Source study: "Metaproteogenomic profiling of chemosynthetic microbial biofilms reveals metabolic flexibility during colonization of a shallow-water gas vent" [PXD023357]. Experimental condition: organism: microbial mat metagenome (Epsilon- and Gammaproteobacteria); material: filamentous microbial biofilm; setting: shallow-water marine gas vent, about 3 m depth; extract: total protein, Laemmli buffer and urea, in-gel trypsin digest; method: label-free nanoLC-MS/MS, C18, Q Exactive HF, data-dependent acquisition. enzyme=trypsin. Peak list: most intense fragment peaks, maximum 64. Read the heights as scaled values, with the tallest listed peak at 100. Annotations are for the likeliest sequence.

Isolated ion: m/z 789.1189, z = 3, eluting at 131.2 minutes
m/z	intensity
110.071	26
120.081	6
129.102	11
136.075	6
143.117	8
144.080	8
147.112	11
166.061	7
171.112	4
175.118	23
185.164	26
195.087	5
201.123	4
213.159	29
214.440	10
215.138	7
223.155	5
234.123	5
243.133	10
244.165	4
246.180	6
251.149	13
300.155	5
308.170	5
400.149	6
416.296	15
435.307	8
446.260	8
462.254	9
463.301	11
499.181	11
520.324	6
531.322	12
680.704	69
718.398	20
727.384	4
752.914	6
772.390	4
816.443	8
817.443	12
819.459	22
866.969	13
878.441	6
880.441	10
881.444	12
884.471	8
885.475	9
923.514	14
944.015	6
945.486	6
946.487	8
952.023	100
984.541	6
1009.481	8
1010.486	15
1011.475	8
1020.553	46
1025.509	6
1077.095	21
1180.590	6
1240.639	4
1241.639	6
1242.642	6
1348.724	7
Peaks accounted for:
- y1 +R, 175.118
- y3 +LK, 416.296
- y4 +D, 531.322
- y7 +TMD, 878.441
- y8 +F, 1025.509
- y11 +PLI, 1348.724
- y12^2 +R, 752.914
- y13^2 +E, 817.443
- y14^2 +V, 866.969
- y15^2 +L, 923.514
- y16^2 +G, 952.023
- y17^2 +H, 1020.553
- y17^3, 680.704
- y18^2 +I, 1077.095
- y18^3, 718.398
- b2 +LV, 213.159
- b4 +IH, 463.301
- b5 +G, 520.324
- a2, 185.164
- a4, 435.307
- GL-CO internal, 143.117
- GL internal, 171.112
- HG internal, 195.087
- IH-CO internal, 223.155
- IH internal, 251.149
- IHG internal, 308.170
- immonium H, 110.071
- immonium F, 120.081
Match: LVIHGLVERPLIFTMDDLKR
Probability: 99%
Runners-up: n/a
Chemical formula: C108H181N29O28S | Calculated mass: 2364.3352 Da | Share of listed intensity explained: 65% | Backbone bonds with an ion: 13 of 19 | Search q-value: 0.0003
Looks chimeric with: LEDVKDALVEAGIEGM[+15.9949]TISEVK, 3+, precursor 788.07. Ions: y1 147.112, b2 243.133, y2 246.180, y4 462.254, y8 880.441, b8 884.471, y9 1009.481, b12 1240.639